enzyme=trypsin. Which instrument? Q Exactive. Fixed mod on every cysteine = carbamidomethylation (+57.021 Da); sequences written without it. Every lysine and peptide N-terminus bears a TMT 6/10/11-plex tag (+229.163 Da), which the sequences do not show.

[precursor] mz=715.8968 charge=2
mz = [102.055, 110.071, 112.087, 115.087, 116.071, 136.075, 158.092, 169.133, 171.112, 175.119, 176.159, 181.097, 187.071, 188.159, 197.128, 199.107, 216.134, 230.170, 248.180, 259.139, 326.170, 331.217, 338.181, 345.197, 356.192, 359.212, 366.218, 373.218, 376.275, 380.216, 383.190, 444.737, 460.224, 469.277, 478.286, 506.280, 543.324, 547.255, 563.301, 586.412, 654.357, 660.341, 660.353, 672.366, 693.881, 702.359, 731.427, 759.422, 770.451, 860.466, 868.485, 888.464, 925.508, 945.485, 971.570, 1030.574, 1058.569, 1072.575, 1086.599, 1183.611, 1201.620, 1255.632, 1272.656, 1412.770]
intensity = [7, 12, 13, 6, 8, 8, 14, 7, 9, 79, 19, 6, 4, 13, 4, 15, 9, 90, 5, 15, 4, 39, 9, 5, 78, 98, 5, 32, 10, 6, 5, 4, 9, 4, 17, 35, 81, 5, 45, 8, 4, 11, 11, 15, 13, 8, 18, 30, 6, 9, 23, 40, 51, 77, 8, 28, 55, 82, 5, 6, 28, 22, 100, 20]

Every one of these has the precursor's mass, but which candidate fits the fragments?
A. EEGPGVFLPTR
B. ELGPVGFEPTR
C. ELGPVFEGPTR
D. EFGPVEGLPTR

Final answer: D, EFGPVEGLPTR. b and y ions that find a matching peak: 6 for A, 5 for B, 5 for C and 15 for D.

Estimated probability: 99%
Assignments: 102.06 imm. E, 112.09 imm. R-NH3, 158.09 y1-NH3, 169.13 internal PV-CO, 171.11 internal GL, 175.12 y1, 181.10 internal PT-H2O, 187.07 internal EG, 197.13 internal PV, 199.11 internal PT, 230.17 tag ion, 259.14 y2-NH3, 326.17 internal PVE, 331.22 a1, 356.19 y3-NH3, 359.21 b1, 373.22 y3, 383.19 internal GPVE, 469.28 y4-NH3, 478.29 a2, 506.28 b2, 543.32 y5, 563.30 b3, 654.36 y6-H2O, 660.35 b4, 672.37 y6, 731.43 a5, 759.42 b5, 860.47 a6, 868.49 y8, 888.46 b6, 925.51 y9, 945.49 b7, 1030.57 a8, 1058.57 b8, 1072.58 y10